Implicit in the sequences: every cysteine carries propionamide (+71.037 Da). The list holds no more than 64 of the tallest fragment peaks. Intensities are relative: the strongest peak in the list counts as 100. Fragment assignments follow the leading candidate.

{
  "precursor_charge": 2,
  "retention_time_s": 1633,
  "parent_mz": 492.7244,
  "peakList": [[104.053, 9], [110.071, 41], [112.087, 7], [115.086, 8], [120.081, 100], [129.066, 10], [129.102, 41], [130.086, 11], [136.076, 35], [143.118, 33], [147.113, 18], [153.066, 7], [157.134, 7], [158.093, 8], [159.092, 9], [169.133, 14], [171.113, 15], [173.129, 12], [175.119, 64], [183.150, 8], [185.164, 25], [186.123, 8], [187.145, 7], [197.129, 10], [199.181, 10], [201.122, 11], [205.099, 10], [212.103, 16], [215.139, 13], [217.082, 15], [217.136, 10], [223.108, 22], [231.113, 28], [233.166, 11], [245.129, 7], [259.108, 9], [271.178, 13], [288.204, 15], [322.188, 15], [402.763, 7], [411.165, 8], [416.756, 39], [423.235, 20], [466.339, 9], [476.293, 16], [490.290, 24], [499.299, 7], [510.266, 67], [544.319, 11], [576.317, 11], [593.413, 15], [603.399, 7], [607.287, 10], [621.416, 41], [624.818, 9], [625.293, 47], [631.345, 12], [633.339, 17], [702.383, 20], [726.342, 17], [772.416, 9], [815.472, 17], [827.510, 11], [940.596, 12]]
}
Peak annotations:
175.119,y1
322.188,y2
423.235,y3
510.266,y4
625.293,y5
726.342,y6
259.108,b2
158.093,y1-NH3
607.287,y5-H2O
231.113,a2
112.087,imm R-NH3
120.081,imm F
Assignment: (pyro)-QFTDSTFR
Confidence: very high, 99%
Mods: cyclisation to pyroglutamate on the N-terminus
Molecular formula: C44H61N11O15
Monoisotopic mass: 983.4349 Da
Mass error: -0.6 ppm
Bonds covered: 6 of 7
Precursor neutral mass: 983.434 Da

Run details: Proteins were proteolysed with trypsin. Recorded with HCD fragmentation (instrument: Orbitrap Exploris 240).